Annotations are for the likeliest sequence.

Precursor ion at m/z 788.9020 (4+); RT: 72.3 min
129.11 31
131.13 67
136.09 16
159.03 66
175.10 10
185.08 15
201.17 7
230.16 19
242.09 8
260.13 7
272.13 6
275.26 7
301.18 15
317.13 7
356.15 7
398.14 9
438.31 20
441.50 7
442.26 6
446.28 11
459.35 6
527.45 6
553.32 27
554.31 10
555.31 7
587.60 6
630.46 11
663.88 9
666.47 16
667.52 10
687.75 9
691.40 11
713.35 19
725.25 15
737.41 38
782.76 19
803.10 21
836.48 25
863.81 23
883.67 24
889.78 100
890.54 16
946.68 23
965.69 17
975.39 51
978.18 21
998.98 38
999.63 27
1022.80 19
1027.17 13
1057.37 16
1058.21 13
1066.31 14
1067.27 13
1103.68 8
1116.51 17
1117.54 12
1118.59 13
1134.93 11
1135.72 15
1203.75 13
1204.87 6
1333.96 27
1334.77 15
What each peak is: y2 at 275.26, y3 at 438.31, y4 at 553.32, y5 at 666.47, y6 at 737.41, y7 at 836.48, y9 at 1116.51, y18^2+ at 1027.17, y21^2+ at 1203.75, y21^3+ at 803.10, y23^2+ at 1333.96, y23^3+ at 889.78, y26^3+ at 975.39, y27^3+ at 998.98, y28^3+ at 1022.80, b2 at 159.03, b3 at 230.16, b4 at 317.13, y1-H2O at 129.11, b5-H2O at 356.15, a2 at 131.13, a6 at 459.35, imm Y at 136.09, y4 isotope at 554.31, y9 isotope at 1117.54
Best match: SAASGIPYHSEVPVSLKEAIC[+47.9847]EVALDYKK
Confidence: fairly high, 85%
Close rivals: none
PTMs: trioxidation on C21; Elemental formula: C139H222N34O47S; Share of listed intensity explained: 57%; Bonds covered: 14 of 28; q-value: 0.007; Protein match: Spectrin beta chain, non-erythrocytic 1 (Sptbn1, Q62261); Residues: 2241-2269; Organism: Mus musculus; Order not shown by the fragments: G5-I6, P7-Y8, H9-E11, V12-I20, C21-E22

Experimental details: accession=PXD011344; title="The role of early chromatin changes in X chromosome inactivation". Species sampled: Mus musculus. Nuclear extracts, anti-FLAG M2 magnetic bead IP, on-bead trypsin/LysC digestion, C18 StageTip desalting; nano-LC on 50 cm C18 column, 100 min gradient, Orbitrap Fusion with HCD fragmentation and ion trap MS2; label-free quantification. The sample: strain: TX1072 female embryonic stem cell line or derived clone; material: embryonic stem cell nuclear extract; extract: anti-FLAG immunoprecipitation, on-bead digest. The digestion used trypsin. Data were collected with HCD fragmentation on Orbitrap Fusion. Fragments were measured at unit resolution, so match them within 0.5 m/z.